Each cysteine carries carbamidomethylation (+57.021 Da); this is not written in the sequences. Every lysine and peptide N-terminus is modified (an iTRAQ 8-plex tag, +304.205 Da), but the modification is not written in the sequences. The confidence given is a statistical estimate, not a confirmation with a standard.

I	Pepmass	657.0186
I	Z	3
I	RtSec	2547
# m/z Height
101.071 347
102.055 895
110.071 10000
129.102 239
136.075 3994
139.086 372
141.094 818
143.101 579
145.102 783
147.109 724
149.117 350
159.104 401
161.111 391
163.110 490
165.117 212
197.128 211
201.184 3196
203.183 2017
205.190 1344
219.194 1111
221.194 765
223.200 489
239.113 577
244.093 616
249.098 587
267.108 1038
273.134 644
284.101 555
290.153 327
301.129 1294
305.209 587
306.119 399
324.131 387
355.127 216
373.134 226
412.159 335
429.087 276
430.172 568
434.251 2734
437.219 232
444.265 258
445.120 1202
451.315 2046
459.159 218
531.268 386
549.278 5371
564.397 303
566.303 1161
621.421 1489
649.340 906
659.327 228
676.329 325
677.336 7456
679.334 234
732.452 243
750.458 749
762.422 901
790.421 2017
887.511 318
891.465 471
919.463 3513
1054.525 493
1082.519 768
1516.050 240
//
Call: EDQIEYHEGLK (prob. 99%)
Mods: only the fixed ones; Formula: C73[13C]14H137N21[15N]2O28; Theoretical neutral mass: 1968.0414 Da; Matched intensity: 73%; Backbone bonds with an ion: 10 of 10; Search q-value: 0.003; Order not fixed by the main ion series: none
Marked peaks:
101.071  imm(Q)
102.055  imm(E)
110.071  imm(H)
136.075  imm(Y)
239.113  internal HE-CO
244.093  internal DQ
249.098  internal HE-H2O
267.108  internal HE
273.134  internal YH-CO
301.129  internal YH
305.209  cleaved tag
306.119  internal HEG-H2O
324.131  internal HEG
412.159  internal EYH-H2O
430.172  internal EYH
434.251  b1
444.265  y5++
451.315  y1
531.268  b2-H2O
549.278  b2
564.397  y2
621.421  y3
649.340  a3
659.327  b3-H2O
677.336  b3
732.452  y4-H2O
750.458  y4
762.422  a4
790.421  b4
887.511  y5
891.465  a5
919.463  b5
1054.525  a6
1082.519  b6

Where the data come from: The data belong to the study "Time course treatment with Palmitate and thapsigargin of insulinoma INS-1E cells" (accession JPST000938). Species: Rattus rattus. Conditions of this sample: material: INS-1E insulinoma cells; strain: INS-1E. Peptides were produced with trypsin as the protease. The instrument was LTQ Orbitrap Velos, and the fragmentation method was HCD.